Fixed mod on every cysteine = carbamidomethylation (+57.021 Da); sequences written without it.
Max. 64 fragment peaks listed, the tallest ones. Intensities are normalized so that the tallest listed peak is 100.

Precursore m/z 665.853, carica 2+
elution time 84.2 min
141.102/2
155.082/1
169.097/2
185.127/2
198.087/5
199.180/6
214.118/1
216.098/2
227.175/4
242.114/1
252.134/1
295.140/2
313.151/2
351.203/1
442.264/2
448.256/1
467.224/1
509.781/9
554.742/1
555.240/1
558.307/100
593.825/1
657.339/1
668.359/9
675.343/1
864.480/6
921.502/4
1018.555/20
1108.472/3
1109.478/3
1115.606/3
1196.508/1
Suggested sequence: (carb)-ATPPGPPDPVLAR, strong, 90%
Mods: carbamylation on the N-terminus
Elemental formula: C59H95N17O18
Backbone bonds with an ion: 4 of 12
Peak annotations: 558.307 is y11(2+); 1018.555 is y10; 509.781 is y10(2+); 864.480 is y8; 198.087 is b2-18; 921.502 is y9; 1115.606 is y11; 313.151 is b3; 216.098 is b2; 185.127 is internal LA; 295.140 is b3-18; 467.224 is b5; 657.339 is parent-17(2+)

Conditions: Source organism: Homo sapiens. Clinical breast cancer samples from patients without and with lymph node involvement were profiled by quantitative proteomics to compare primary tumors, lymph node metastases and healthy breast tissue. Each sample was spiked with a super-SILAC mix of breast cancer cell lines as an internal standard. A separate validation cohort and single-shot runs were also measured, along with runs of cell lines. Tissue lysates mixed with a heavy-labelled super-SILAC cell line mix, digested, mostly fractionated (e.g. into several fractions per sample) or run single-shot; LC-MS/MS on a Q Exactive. Fragmentation technique: HCD.